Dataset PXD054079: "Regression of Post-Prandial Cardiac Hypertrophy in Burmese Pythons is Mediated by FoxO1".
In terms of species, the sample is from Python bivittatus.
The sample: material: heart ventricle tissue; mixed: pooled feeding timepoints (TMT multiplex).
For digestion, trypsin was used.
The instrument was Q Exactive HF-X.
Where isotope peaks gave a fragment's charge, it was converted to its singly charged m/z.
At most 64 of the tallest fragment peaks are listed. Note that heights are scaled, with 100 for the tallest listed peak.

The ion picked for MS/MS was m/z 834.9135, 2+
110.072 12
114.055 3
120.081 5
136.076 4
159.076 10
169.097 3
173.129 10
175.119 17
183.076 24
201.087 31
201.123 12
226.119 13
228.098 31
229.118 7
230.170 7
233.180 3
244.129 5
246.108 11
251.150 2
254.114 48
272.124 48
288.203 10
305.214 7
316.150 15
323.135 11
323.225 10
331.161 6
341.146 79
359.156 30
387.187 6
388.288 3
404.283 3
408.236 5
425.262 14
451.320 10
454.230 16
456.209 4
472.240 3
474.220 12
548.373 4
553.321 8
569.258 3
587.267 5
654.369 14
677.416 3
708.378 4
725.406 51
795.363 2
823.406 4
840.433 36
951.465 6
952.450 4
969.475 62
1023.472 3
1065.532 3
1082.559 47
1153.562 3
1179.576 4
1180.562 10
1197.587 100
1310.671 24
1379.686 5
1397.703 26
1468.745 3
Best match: (+42.01)-ASASIDIEDATQHLR
Chance of being right: 0.99
Chemical formula: C69H113N21O27 | Monoisotopic mass: 1667.8115 Da | Error: +0.6 ppm | Bonds covered: 14 of 14 | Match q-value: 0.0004 | Organism: Python bivittatus
Identified fragments: 110.072: H immonium; 114.055: b1; 159.076: int SA; 173.129: int SI-28; 175.119: y1; 183.076: b2-18; 201.087: b2; 201.123: int SI; 228.098: int SAS-18; 229.118: int ID; 244.129: a3; 246.108: int SAS; 251.150: int HL; 254.114: b3-18; 272.124: b3; 288.203: y2; 316.150: int SID; 331.161: a4; 341.146: b4-18; 359.156: b4; 387.187: int ASID; 408.236: y3-17; 425.262: y3; 454.230: b5-18; 472.240: b5; 553.321: y4; 569.258: b6-18; 587.267: b6; 654.369: y5; 708.378: y6-17; 725.406: y6; 823.406: y7-17; 840.433: y7; 951.465: y8-18; 952.450: y8-17; 969.475: y8; 1065.532: y9-17; 1082.559: y9; 1179.576: y10-18; 1180.562: y10-17; 1197.587: y10; 1310.671: y11; 1379.686: y12-18; 1397.703: y12; 1468.745: y13